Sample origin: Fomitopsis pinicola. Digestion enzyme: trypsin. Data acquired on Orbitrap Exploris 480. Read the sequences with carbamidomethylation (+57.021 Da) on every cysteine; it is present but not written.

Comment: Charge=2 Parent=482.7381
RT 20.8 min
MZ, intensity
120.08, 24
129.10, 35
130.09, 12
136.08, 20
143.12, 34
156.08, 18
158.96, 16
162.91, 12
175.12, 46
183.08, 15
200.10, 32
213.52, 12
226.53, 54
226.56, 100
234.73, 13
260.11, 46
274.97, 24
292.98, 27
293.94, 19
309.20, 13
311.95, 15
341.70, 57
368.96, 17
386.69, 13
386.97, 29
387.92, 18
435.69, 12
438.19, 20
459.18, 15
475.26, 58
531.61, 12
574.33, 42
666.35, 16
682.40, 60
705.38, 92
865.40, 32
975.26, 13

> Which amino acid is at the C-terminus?
Arginine, written R.

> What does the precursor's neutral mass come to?
963.462 Da, i.e. (m/z − 1.00728) × 2.

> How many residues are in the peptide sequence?
The peptide has 9 residues.

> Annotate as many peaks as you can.
175.12 = y1, 475.26 = y5, 574.33 = y6, 705.38 = y7, 865.40 = y8, 260.11 = b2, 200.10 = int GAA

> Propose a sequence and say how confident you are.
1. VCMVTGAAR (confidence 99%)

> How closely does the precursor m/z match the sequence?
The calculated m/z equals 482.7388; accordingly, the error equals -1.4 ppm.

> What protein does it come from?
NAD(P)-binding protein (DAEQUDRAFT_726082, A0A165QQB7, Daedalea quercina), residues 67 to 75; number of other genes with the same peptide: 1.